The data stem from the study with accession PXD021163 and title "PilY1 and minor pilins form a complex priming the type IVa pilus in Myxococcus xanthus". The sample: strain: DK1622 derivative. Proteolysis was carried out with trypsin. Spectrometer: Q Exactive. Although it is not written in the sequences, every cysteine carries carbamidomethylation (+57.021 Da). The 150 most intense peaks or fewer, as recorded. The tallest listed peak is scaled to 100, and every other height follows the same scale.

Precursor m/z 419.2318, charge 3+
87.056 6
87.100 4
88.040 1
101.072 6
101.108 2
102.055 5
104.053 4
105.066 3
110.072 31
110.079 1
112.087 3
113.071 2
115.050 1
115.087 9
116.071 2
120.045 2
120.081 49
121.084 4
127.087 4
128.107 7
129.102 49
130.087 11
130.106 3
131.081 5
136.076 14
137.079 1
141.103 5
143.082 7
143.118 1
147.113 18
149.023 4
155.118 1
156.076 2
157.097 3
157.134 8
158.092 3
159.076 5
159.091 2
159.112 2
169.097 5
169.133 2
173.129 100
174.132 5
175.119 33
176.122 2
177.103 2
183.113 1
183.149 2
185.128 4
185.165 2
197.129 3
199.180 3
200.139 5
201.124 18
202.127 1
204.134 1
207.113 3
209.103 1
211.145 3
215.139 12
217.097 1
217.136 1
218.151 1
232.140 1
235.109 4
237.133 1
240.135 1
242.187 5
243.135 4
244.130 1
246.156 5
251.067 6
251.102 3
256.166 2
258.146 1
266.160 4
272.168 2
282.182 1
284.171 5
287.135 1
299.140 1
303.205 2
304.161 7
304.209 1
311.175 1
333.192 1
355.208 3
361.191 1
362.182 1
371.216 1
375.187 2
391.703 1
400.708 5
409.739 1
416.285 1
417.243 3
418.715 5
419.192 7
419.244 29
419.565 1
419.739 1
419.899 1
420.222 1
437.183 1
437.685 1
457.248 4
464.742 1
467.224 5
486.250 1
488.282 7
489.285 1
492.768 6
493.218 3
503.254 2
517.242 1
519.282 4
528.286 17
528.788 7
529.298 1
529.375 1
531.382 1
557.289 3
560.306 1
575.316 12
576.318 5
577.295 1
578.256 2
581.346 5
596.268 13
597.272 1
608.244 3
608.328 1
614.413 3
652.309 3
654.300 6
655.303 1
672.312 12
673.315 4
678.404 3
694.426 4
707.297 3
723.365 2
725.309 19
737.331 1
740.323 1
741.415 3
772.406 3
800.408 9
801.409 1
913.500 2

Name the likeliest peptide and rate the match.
{"SIAALKDAMAHK": "almost certain"}

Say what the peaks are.
147.113 -> y1, 284.171 -> y2, 355.208 -> y3, 486.250 -> y4, 557.289 -> y5, 672.312 -> y6, 800.408 -> y7, 400.708 -> y7 2+, 913.500 -> y8, 457.248 -> y8 2+, 492.768 -> y9 2+, 528.286 -> y10 2+, 201.124 -> b2, 129.102 -> y1-H2O, 130.087 -> y1-NH3, 266.160 -> y2-H2O, 654.300 -> y6-H2O, 391.703 -> y7-H2O 2+, 519.282 -> y10-H2O 2+, 183.113 -> b2-H2O, 173.129 -> a2, 256.166 -> internal IAA, 88.040 -> imm D, 101.108 -> imm K, 104.053 -> imm M, 110.072 -> imm H, 130.106 -> y1-H2O M+1, 174.132 -> a2 M+1, 202.127 -> b2 M+1, 528.788 -> y10 2+ M+1, 655.303 -> y6-H2O M+1, 673.315 -> y6 M+1, 801.409 -> y7 M+1

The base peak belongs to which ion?
m/z 173.129 = a2; the first 2 residues (SI), charge 1+, minus CO.